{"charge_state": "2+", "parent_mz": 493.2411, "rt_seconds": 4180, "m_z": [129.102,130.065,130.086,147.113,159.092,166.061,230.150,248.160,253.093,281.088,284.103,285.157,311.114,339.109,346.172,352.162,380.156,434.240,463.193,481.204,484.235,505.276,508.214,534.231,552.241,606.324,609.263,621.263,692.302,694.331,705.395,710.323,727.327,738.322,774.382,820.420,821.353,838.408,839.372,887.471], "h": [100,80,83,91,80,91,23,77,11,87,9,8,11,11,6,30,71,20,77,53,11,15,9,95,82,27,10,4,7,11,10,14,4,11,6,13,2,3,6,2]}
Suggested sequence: LHDDAWTK (confidence 95%)
Elemental formula: C44H64N12O14
Precursor mass error: +1.2 ppm
Matched intensity: 63%
Bonds covered: 4 of 7
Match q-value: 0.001
Source protein: DNA methyltransferase 1-associated protein 1 (DMAP1, Q9NPF5)
Taxon: Homo sapiens
Precursor neutral mass: 984.468 Da
Cleavage: one end was not made by the enzyme
Labelled peaks: 129.102 [y1-H2O], 130.086 [y1-NH3], 147.113 [y1], 159.092 [imm W], 230.150 [y2-H2O], 248.160 [y2], 253.093 [int. HD], 434.240 [y3], 463.193 [b4-H2O], 481.204 [b4], 484.235 [prec-H2O²⁺], 505.276 [y4], 534.231 [b5-H2O], 552.241 [b5], 710.323 [a6], 738.322 [b6], 821.353 [b7-H2O], 839.372 [b7]

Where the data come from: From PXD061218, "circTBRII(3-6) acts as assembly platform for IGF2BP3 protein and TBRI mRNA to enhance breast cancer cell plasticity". Sampled organism(s): Homo sapiens. Experimental condition: strain: MDA-MB-231; material: cell lysate; extract: RNA pull-down with biotinylated antisense probe, on-bead tryptic digest. Protease for the digest: trypsin. Fragmentation by HCD; spectra measured on Orbitrap Exploris 480.